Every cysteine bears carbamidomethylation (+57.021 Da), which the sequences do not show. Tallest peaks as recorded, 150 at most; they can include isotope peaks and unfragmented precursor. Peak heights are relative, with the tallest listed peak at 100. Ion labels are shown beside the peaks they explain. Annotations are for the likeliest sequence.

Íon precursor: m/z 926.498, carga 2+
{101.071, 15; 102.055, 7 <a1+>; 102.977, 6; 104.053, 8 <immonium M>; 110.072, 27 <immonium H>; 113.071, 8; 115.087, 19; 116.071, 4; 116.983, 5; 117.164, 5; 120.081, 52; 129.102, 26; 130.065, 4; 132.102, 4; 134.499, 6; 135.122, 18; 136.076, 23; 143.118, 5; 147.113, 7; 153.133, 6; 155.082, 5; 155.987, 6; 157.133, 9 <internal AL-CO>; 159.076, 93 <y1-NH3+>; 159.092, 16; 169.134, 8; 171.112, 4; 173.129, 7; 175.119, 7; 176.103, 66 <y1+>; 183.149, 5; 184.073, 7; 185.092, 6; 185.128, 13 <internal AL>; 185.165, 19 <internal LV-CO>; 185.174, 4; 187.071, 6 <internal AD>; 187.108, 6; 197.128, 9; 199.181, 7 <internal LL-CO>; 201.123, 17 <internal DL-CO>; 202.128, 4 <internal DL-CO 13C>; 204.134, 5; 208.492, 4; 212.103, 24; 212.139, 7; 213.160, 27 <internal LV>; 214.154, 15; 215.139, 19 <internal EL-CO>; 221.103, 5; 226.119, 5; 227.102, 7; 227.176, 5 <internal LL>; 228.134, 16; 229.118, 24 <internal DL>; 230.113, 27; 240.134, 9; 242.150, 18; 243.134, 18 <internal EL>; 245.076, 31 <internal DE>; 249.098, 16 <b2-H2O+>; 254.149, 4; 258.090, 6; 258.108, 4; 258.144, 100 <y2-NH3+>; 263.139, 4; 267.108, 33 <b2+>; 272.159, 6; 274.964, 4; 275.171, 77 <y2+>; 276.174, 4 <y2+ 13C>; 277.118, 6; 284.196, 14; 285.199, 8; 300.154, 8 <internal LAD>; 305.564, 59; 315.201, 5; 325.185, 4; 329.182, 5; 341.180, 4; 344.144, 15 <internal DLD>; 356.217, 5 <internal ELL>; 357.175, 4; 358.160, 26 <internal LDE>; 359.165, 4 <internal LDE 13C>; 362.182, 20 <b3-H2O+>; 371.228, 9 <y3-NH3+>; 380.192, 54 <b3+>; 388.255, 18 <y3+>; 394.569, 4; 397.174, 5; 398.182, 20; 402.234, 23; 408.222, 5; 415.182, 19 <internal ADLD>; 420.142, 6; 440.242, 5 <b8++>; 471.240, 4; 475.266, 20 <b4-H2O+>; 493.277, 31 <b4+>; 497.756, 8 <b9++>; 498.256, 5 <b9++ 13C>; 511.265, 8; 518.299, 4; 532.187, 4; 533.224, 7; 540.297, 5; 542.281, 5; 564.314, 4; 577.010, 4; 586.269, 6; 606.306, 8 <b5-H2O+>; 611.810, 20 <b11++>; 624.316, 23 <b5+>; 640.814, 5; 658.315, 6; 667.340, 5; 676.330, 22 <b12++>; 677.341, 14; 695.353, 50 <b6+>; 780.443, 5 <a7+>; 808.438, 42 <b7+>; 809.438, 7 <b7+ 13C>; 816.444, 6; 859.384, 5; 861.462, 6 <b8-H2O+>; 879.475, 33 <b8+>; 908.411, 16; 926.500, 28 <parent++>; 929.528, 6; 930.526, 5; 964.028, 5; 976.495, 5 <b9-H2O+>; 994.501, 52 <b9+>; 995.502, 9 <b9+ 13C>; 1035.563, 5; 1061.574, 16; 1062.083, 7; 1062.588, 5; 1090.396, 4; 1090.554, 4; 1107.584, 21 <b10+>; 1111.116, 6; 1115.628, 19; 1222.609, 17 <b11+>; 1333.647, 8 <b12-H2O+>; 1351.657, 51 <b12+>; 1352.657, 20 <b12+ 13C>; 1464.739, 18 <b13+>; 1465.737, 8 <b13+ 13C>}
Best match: EHLLMALADLDELLVR[+0.9840]
Estimated probability: 90%
Mods: citrullination on R16 | Elemental formula: C82H138N20O26S | Theoretical neutral mass: 1850.9812 Da | Source protein: Basement membrane-specific heparan sulfate proteoglycan core protein (Hspg2, Q05793) | Precursor neutral mass: 1850.981 Da

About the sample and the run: Organism: Mus musculus. Sample conditions: treatment: pulsed SILAC heavy lysine diet. Proteins were proteolysed with trypsin. Fragmentation was done with HCD.